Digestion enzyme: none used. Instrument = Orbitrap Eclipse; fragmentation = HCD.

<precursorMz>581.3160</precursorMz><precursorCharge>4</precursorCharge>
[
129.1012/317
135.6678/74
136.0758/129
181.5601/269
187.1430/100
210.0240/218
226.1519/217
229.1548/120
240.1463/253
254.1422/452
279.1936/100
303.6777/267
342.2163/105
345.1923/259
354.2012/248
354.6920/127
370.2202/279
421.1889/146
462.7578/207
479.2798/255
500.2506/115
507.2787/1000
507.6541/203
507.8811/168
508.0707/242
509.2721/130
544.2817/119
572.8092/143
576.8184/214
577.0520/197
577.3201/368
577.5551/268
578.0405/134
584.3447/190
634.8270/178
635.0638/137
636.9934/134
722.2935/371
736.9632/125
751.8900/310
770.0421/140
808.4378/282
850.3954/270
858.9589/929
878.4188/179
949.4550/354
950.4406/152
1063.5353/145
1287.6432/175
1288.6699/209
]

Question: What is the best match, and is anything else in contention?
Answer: RVNHVTLSQPKIVKWDRDM
Posterior probability: 99%

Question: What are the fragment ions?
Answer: 507.2787 b4, 858.9589 y14²⁺, 254.1422 b4²⁺, 722.2935 y5, 949.4550 y7, 751.8900 y12²⁺, 808.4378 y13²⁺, 370.2202 b3, 850.3954 y6, 303.6777 b5²⁺, 345.1923 b6-H2O²⁺, 354.2012 b6²⁺, 576.8184 parent-H2O⁴⁺, 421.1889 y3

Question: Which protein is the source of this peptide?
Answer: Beta-2-microglobulin (B2M, P61769), residues 101 to 119.

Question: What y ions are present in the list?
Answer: y3, y5, y6, y7, y12, y13 and y14.